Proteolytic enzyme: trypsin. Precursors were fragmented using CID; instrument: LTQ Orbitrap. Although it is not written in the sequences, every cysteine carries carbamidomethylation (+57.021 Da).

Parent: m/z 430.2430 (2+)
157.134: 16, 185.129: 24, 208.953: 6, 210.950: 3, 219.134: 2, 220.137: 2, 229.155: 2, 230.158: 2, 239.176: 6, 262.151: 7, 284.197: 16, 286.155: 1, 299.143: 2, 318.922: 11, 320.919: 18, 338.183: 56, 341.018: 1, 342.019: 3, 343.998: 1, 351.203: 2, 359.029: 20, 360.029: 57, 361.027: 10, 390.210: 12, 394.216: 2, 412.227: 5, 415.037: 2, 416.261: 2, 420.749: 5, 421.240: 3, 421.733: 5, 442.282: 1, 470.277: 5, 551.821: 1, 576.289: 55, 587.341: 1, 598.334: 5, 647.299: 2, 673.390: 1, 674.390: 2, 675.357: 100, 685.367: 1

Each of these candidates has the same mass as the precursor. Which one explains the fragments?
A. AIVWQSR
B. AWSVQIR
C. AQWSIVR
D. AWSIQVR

Best fit: A

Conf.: highly likely
Ions assigned: 675.357 is y5, 338.183 is y5²⁺, 576.289 is y4, 185.129 is b2, 284.197 is b3, 157.134 is a2, 390.210 is y3, 262.151 is y2, 598.334 is b5, 421.733 is precursor-NH3²⁺, 470.277 is b4, 421.240 is precursor-H2O²⁺, 286.155 is internal VW, 442.282 is a4, 685.367 is b6